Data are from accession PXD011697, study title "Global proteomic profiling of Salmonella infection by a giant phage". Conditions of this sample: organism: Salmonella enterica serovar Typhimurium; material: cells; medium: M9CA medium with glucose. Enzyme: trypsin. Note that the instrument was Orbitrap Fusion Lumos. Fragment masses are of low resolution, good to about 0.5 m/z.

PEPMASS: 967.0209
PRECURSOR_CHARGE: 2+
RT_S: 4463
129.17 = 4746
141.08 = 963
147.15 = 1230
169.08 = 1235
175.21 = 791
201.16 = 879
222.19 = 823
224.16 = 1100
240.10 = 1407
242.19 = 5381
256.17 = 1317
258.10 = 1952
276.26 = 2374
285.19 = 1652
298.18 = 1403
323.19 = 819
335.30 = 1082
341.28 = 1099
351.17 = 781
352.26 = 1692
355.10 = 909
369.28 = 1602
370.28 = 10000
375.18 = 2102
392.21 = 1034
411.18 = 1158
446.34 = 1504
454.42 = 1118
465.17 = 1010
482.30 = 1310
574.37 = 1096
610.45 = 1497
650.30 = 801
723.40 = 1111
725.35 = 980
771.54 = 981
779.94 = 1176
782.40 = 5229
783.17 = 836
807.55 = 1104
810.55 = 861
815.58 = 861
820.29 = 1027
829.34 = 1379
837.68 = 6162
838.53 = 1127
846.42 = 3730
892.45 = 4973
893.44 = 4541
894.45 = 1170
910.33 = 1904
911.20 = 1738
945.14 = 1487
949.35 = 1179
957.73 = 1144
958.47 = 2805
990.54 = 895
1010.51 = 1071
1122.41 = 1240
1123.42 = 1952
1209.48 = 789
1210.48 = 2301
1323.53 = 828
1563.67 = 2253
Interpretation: LKQPANATVTAIEQAVEK, carrying a sodium ion in place of a proton (+21.982 Da) at an undetermined site, probability 90%
Measured neutral mass: 1932.027 Da
Peak annotations: 370.28 b3 | 837.68 y16-18^2+ | 242.19 b2 | 782.40 y15^2+ | 892.45 y8-17 | 129.17 y1-18 | 846.42 y16^2+ | 276.26 y2 | 1210.48 y11 | 1563.67 y15 | 375.18 y3 | 258.10 y2-18 | 352.26 b3-18 | 446.34 y4 | 147.15 y1 | 779.94 b15^2+ | 723.40 b7 | 807.55 b8-17 | 224.16 b2-18 | 574.37 y5 | 1010.51 y9 | 725.35 y6